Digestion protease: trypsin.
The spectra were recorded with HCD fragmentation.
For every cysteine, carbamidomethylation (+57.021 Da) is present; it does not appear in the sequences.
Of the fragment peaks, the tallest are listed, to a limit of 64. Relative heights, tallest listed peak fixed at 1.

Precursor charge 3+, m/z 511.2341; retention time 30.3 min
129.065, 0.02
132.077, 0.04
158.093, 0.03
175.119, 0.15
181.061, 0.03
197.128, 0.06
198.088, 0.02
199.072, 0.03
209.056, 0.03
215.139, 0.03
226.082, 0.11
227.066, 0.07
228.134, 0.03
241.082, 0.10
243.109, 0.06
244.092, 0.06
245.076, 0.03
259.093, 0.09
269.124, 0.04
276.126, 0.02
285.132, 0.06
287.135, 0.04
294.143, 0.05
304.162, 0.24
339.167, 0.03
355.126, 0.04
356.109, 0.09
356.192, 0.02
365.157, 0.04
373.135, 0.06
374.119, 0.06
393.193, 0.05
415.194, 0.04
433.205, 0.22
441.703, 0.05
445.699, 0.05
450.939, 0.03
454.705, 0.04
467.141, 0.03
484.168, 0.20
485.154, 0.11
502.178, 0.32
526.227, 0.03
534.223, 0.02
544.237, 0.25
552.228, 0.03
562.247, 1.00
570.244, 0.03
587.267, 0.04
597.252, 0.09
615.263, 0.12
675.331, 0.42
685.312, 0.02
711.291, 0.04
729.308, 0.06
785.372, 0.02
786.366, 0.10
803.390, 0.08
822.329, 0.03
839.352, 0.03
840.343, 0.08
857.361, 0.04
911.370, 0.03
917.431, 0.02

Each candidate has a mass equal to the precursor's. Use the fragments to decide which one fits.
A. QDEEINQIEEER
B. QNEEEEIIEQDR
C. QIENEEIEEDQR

Option A. A count of matched b and y ions gives 13 for A, 2 for B and 1 for C.

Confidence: near certain
Explained peaks:
mz,ion
175.119,y1
304.162,y2
433.205,y3
562.247,y4
675.331,y5
803.390,y6
917.431,y7
244.092,b2
373.135,b3
502.178,b4
615.263,b5
729.308,b6
857.361,b7
158.093,y1-NH3
287.135,y2-NH3
415.194,y3-H2O
544.237,y4-H2O
785.372,y6-H2O
786.366,y6-NH3
393.193,y6-H2O^2
226.082,b2-H2O
227.066,b2-NH3
355.126,b3-H2O
356.109,b3-NH3
484.168,b4-H2O
485.154,b4-NH3
597.252,b5-H2O
711.291,b6-H2O
839.352,b7-H2O
840.343,b7-NH3
587.267,a5
228.134,int. IN
241.082,int. EE-H2O
243.109,int. NQ
245.076,int. DE
259.093,int. EE
356.192,int. INQ
374.119,int. DEE